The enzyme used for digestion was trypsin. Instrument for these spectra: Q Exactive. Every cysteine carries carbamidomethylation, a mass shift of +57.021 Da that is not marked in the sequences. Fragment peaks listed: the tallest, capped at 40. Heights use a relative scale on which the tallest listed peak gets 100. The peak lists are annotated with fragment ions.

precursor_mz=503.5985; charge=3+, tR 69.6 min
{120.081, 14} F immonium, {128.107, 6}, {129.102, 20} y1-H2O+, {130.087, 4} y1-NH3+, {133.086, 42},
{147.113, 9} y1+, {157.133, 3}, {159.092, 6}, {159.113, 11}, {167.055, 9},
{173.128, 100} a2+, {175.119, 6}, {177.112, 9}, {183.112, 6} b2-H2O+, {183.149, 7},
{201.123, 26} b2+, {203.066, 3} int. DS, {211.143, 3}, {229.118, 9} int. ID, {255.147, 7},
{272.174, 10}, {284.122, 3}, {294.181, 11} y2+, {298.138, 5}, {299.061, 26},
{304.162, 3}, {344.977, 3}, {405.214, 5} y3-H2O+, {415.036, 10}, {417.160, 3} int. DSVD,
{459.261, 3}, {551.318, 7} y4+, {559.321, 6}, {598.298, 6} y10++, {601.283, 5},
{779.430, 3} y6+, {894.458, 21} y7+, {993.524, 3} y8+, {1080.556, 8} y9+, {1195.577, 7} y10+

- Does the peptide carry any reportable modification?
  No modifications to list.

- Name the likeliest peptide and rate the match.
  SLIDSVDDLKEFK
Assignment confidence: confident, 99%

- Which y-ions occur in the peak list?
  y1, y2, y4, y6, y7, y8, y9 and y10.

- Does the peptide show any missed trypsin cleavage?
  1 left uncut: after K10.

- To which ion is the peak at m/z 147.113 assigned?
  The ion observed at m/z 147.113 is y1+. It represents the last residue (K), charge 1+.

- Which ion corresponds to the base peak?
  That's a2+ at m/z 173.128, in other words the first 2 residues (SL), charge 1+, minus CO.